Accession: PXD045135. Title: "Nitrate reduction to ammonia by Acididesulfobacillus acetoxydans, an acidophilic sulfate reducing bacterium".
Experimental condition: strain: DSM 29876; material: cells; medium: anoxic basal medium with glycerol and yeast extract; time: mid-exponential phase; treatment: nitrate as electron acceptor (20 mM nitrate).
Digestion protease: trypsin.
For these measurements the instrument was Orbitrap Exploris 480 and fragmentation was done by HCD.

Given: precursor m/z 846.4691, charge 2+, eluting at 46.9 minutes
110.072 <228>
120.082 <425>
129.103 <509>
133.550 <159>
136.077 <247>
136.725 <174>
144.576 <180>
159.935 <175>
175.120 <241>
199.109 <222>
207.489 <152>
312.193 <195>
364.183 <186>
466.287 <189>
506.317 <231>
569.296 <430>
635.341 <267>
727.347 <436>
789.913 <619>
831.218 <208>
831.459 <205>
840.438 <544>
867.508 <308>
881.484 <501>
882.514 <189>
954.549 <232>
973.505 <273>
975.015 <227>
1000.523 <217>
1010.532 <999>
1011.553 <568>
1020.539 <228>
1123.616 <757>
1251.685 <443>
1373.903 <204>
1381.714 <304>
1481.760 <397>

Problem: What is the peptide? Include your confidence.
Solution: LPTEQLEFVEAFIR [probable]

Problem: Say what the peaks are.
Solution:
175.120	y1
506.317	y4
635.341	y5
881.484	y7
1010.532	y8
1123.616	y9
1251.685	y10
1481.760	y12
789.913	y13^2+
312.193	b3
569.296	b5
199.109	internal PT
120.082	imm F

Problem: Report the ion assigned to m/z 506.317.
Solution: The peak at m/z 506.317 is y4: the last 4 residues (AFIR), charge 1+.

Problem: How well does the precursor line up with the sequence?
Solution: Using the theoretical m/z of 846.4538, one obtains an error of +18.1 ppm.